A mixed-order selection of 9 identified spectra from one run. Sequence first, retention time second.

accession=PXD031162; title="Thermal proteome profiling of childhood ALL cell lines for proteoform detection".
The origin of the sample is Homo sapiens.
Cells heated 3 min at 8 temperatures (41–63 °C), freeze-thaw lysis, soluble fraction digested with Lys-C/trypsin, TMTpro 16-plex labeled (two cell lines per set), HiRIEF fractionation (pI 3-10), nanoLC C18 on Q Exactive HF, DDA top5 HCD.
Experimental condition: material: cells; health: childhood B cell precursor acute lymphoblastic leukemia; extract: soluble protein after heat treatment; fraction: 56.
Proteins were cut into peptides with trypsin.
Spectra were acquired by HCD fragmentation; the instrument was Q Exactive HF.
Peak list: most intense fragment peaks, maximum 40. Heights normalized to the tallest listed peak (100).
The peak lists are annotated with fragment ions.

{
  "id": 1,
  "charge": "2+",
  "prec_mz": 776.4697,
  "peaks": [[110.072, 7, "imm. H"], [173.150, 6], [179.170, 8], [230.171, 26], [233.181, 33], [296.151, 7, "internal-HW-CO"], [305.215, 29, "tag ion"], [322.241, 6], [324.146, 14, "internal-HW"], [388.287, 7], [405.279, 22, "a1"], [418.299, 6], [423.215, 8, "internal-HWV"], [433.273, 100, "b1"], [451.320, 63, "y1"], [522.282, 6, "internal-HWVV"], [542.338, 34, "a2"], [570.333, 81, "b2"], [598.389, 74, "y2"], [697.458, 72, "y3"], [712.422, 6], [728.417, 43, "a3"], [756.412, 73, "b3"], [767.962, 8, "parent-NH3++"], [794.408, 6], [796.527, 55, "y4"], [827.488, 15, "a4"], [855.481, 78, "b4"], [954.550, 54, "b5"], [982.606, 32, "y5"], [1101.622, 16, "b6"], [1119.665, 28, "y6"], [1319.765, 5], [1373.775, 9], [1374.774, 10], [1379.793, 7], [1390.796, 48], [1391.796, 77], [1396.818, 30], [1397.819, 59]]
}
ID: (tmtpro)-QHWVVFK(tmtpro) (0.99)
Elution time: 35.3 minutes

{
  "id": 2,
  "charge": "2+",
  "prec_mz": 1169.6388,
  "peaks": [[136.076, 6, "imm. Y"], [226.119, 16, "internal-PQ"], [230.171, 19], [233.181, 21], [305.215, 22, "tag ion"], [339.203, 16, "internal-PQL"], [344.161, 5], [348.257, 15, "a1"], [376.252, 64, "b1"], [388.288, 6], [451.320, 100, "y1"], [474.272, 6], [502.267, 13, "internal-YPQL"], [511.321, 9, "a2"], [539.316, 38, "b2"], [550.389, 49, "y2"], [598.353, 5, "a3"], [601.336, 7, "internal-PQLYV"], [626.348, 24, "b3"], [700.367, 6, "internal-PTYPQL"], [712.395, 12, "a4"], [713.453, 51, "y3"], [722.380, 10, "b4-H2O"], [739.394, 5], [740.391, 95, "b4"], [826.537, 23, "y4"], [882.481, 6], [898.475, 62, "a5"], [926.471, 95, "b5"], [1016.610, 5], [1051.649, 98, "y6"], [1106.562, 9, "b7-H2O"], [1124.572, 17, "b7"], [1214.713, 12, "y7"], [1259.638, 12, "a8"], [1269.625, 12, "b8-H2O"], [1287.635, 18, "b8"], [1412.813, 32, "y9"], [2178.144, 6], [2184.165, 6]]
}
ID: (tmtpro)-AYSNWPTYPQLYVK(tmtpro) (0.99)
Elution time: 48.9 minutes

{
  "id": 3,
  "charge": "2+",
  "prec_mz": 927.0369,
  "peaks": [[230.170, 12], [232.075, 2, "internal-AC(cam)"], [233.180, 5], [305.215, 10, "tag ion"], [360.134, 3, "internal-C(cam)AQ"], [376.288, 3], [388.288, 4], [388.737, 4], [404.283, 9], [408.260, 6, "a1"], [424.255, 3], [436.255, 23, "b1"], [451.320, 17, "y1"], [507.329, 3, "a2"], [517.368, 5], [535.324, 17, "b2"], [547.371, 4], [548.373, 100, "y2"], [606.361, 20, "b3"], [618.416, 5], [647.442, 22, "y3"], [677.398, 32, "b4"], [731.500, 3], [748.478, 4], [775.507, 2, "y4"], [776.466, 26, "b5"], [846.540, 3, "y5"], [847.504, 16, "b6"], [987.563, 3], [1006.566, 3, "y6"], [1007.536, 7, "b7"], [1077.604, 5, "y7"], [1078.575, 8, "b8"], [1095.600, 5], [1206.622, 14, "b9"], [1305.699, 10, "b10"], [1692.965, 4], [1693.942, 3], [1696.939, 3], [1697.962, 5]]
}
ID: (tmtpro)-MVAAVAC(cam)AQVPK(tmtpro) (0.99)
Elution time: 40.8 minutes

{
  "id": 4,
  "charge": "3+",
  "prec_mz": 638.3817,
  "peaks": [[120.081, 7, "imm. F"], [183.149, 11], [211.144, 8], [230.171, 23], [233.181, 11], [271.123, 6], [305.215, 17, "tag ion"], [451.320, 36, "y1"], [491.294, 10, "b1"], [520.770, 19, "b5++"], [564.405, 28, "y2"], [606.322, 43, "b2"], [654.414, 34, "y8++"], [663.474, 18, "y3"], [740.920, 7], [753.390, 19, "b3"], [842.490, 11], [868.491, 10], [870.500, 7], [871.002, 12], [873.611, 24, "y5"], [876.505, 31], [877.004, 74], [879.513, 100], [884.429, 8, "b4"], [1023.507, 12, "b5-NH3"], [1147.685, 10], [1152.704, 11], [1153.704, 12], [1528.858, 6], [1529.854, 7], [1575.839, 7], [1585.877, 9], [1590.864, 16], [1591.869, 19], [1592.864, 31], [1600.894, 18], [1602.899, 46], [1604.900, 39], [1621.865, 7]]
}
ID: (tmtpro)-WDFMRPIVLK(tmtpro) (0.99)
Elution time: 50.0 minutes

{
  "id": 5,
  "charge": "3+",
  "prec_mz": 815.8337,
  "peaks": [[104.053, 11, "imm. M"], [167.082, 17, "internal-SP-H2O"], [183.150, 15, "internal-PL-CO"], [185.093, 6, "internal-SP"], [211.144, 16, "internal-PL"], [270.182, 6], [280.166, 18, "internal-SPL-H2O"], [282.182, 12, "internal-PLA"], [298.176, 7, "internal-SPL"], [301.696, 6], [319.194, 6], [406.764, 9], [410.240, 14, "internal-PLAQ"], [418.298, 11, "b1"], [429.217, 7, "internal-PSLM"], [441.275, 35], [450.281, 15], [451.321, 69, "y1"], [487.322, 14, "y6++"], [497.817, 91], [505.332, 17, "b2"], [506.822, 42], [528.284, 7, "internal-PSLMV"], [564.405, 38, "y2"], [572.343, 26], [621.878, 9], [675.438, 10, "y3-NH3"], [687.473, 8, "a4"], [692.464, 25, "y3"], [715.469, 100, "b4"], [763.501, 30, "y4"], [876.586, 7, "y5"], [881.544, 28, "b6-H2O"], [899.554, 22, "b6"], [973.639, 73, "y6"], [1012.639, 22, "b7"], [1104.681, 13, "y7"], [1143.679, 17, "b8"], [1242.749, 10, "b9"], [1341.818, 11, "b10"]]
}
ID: (tmtpro)-LSPLPSLMVVMPLAQIK(tmtpro) (0.99)
Elution time: 60.0 minutes

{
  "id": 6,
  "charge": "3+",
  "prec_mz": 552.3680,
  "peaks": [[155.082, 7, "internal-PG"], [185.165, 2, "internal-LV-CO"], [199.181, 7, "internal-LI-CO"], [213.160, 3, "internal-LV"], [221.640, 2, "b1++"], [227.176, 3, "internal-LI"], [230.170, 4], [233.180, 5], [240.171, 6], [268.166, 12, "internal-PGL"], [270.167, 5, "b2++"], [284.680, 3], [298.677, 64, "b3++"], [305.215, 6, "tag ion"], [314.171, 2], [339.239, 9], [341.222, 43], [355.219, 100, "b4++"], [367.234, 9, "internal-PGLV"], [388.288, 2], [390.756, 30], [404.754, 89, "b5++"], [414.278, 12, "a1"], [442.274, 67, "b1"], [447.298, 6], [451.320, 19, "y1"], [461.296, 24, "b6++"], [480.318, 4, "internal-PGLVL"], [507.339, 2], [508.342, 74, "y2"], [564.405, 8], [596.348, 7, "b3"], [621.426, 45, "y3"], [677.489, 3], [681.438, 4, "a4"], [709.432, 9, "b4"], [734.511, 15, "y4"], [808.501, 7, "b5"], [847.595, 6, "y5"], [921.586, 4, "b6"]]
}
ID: (tmtpro)-HPGLVLILGK(tmtpro) (0.99)
Elution time: 43.2 minutes

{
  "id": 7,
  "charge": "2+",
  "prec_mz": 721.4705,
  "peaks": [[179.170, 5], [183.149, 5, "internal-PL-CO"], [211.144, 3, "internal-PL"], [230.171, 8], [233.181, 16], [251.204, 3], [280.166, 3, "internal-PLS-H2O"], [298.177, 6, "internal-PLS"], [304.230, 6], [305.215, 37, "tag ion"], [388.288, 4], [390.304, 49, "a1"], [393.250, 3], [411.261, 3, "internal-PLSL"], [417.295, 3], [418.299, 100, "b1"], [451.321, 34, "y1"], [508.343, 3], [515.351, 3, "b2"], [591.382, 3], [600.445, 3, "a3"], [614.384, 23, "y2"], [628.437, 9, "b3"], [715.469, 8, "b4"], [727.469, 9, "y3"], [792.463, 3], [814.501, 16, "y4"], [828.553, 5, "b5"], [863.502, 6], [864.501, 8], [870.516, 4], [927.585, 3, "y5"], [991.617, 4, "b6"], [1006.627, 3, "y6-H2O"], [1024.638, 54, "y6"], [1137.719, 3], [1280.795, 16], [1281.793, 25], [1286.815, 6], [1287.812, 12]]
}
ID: (tmtpro)-LPLSLYK(tmtpro) (0.99)
Elution time: 48.2 minutes

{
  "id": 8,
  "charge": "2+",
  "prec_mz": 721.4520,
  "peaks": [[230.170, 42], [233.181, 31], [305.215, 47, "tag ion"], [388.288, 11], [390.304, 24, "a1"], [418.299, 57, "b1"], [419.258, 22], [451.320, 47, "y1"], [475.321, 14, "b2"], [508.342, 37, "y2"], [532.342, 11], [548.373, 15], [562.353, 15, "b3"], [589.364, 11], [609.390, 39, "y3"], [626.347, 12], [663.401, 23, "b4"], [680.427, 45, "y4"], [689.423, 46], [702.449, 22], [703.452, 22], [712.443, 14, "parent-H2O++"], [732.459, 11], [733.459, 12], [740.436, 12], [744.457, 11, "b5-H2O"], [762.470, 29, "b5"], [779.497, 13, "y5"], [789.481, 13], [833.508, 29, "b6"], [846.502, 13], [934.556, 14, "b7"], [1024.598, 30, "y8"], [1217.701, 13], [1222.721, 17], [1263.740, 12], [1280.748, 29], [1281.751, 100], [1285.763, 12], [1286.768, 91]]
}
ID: (tmtpro)-LGSTVATGK(tmtpro) (0.99)
Elution time: 32.0 minutes

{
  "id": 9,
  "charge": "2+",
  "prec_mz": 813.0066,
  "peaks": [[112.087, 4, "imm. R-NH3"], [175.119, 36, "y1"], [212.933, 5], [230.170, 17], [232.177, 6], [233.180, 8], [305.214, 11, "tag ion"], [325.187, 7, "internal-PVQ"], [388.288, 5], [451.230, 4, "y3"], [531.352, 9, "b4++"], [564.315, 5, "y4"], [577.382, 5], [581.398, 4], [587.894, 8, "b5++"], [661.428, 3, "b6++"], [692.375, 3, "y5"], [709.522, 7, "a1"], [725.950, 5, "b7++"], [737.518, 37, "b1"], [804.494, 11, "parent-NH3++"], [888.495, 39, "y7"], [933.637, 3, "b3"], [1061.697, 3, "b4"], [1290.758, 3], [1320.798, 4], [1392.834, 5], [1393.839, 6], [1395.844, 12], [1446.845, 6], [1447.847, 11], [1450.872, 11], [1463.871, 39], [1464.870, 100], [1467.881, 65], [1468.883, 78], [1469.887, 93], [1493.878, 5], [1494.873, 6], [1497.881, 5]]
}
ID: (tmtpro)-K(tmtpro)PVQIFER (0.99)
Elution time: 33.0 minutes